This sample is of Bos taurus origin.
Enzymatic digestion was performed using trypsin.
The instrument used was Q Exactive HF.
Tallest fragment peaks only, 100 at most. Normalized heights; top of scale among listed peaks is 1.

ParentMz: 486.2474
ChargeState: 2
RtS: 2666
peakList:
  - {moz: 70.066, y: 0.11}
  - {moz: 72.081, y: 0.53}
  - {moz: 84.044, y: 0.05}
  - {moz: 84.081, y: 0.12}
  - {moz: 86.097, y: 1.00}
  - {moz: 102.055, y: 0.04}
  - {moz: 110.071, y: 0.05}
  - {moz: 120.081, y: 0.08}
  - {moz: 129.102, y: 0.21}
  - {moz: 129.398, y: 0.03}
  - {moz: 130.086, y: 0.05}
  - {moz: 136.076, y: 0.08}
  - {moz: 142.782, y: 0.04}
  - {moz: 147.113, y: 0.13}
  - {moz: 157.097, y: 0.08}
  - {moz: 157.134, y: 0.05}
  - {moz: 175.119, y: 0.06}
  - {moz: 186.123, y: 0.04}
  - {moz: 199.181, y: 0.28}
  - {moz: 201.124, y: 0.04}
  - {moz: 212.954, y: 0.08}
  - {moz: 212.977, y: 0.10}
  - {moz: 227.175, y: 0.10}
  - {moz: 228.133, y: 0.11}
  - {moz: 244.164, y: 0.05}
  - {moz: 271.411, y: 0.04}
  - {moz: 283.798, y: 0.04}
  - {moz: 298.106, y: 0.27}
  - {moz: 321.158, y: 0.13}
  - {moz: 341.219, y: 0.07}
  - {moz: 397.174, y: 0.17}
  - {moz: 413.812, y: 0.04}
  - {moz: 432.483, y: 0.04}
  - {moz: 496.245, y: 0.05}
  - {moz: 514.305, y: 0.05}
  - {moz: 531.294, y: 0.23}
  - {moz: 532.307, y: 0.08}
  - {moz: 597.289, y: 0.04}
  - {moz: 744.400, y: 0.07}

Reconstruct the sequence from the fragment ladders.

The precursor, m/z 486.2474 with charge state 2+, has neutral mass 970.480 Da.

From a start of water plus a proton (19.018), the y ions read from the C-terminal end:
y1 147.113: +128.095 = K
y2 298.106: +150.993 = C(+47.98)
y3 397.174: +99.068 = V
y4 496.245: +99.071 = V
y5 597.289: +101.044 = T
Whole peptide (MH+) minus the last y ion: 374.20 = an open gap

b series, reading in from the N-terminus, initial value a proton (1.007):
b 157.097: +156.090 = a gap that may be R, or G + V (this step gives no order)
b 228.133: +71.036 = A

Given the precursor mass, the b ion at 228.133 and the y ion at 597.289 break bonds that are 147.07 apart: F

That gives <gap 156.090>AFTVVC(triox)K; these steps do not settle the rest.

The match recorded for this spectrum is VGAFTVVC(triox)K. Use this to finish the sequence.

VG accounts for the 156.090 gap (calc. 156.090).
Total: 970.479 Da calculated, 970.480 Da from the precursor.

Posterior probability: 0.90
Assigned peaks:
72.08: imm. V
84.08: imm. K-NH3
120.08: imm. F
129.10: a(2)
130.09: y(1)-NH3
147.11: y(1)
157.10: b(2)
228.13: b(3)
298.11: y(2)
397.17: y(3)
496.25: y(4)
597.29: y(5)